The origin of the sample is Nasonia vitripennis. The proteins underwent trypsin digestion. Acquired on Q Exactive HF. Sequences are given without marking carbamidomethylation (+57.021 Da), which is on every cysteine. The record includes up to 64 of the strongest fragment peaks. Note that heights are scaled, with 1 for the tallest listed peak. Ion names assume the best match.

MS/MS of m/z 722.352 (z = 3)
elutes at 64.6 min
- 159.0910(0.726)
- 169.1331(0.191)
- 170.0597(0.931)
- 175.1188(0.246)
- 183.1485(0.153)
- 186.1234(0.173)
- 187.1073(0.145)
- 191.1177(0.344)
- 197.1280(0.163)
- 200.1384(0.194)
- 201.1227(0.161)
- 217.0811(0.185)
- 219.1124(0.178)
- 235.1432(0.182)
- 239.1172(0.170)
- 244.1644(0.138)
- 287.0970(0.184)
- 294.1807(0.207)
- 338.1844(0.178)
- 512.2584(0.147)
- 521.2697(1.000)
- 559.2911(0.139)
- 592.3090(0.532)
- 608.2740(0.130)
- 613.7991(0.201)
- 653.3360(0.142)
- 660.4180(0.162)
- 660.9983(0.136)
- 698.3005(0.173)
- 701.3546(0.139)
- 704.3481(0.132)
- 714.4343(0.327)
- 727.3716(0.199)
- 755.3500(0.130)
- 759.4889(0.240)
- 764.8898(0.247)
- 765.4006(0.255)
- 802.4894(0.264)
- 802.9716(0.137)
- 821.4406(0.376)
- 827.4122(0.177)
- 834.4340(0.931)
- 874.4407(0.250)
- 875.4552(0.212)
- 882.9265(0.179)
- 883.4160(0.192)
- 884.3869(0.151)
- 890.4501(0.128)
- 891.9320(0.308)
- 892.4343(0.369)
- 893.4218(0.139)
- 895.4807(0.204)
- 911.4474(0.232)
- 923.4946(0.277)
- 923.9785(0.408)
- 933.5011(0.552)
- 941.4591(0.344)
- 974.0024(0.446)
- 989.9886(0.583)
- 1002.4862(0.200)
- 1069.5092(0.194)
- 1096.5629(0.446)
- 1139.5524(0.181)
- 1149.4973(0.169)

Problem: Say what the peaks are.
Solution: y5 (521.2697); y6 +A (592.3090); y8 +LE (834.4340); y9 +V (933.5011); y10 +Y (1096.5629); y15 2+ (827.4122); y16 2+ +E (891.9320); y17 2+ +V (941.4591); y18 2+ +P (989.9886); b4 (512.2584); b7 +EQD (884.3869); b9 +GK (1069.5092); y16-H2O 2+ (882.9265); y16-NH3 2+ (883.4160); b10-NH3 2+ (608.2740); internal PVEEQD (698.3005); immonium W (159.0910); y16 2+ 13C (892.4343)

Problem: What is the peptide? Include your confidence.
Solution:
- WPVEEQDGKYVLEAPGGYK [high, 90%]